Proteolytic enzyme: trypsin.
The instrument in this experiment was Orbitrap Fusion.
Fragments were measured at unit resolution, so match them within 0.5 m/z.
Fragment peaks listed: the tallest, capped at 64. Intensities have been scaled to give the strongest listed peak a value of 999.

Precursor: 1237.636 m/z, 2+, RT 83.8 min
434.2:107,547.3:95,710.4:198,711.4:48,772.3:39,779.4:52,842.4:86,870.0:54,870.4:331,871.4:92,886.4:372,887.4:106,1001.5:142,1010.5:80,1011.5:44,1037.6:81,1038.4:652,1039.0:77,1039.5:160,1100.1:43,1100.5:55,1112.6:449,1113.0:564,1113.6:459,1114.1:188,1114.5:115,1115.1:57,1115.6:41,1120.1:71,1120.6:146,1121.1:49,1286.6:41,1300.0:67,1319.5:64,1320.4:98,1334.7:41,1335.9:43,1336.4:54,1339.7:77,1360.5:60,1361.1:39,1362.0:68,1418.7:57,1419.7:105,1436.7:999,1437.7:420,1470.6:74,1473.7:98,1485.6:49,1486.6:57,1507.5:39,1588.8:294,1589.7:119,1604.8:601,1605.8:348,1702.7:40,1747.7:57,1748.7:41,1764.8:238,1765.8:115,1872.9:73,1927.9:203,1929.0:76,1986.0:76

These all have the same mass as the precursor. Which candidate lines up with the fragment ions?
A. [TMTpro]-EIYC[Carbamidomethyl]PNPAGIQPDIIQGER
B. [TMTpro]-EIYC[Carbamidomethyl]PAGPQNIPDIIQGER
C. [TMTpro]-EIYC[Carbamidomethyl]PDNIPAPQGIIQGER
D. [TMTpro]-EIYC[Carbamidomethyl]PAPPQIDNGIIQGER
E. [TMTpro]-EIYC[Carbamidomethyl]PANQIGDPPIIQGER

[TMTpro]-EIYC[Carbamidomethyl]PAPPQIDNGIIQGER, listed as D.

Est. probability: 0.99
Fragment assignments:
  1436.7 y13
  1038.4 b6
  1604.8 y15
  1437.7 y13 13C
  886.4 y8
  1605.8 y15 13C
  870.4 b4
  1588.8 b11
  1764.8 y16
  1927.9 y17
  710.4 b3
  1001.5 y9
  1589.7 b11 13C
  1765.8 y16 13C
  1114.5 y10
  434.2 b1
  887.4 y8 13C
  1419.7 y13-NH3
  1473.7 b10
  547.3 b2
  871.4 b4 13C
  842.4 a4
  1010.5 a6
  1339.7 y12
  1986.0 b15
  1929.0 y17 13C
  1872.9 b14
  1360.5 b9
  1418.7 y13-H2O
  1747.7 y16-NH3
  711.4 b3 13C
  1748.7 y16-NH3 13C
  1702.7 b12
  772.3 y7